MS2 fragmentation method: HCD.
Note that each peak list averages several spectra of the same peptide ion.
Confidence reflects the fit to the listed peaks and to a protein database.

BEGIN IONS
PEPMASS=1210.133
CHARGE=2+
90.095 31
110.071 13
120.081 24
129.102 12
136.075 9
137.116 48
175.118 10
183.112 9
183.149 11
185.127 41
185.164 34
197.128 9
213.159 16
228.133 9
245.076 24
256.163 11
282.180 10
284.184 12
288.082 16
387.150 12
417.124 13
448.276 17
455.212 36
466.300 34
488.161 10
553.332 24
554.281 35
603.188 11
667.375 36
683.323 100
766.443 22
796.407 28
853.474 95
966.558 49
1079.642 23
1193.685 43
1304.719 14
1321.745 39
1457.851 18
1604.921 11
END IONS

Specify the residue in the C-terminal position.
Arginine, written R.

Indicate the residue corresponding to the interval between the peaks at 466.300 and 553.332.
Observed difference: 87.032. Matching residue: serine (S). Residue mass: 87.032.

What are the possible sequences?
IVGDDEADFK[Label:13C(6)15N(2)]QNLISVNSPIAR[Label:13C(6)15N(4)]
Probability: 0.99

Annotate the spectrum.
120.081	imm. F
185.127	y1
185.164	a2
213.159	b2
228.133	int(NL)
245.076	int(DE)
256.163	y2
282.180	int(PIA)
284.184	int(FK[Label:13C(6)15N(2)])
288.082	int(GDD)
387.150	int(VGDD)
417.124	int(GDDE)
466.300	y4
553.332	y5
667.375	y6
766.443	y7
853.474	y8
966.558	y9
1079.642	y10
1193.685	y11
1304.719	y12-NH3
1321.745	y12
1457.851	y13
1604.921	y14

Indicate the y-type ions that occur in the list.
y1, y2, y4, y5, y6, y7, y8, y9, y10, y11, y12, y13 and y14.

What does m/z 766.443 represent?
The ion observed at m/z 766.443 is y7. It represents the last 7 residues (VNSPIAR), charge 1+.

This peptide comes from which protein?
Transcription elongation factor GreA (greA, P0A6W5), residues 107 to 128.

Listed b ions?
b2.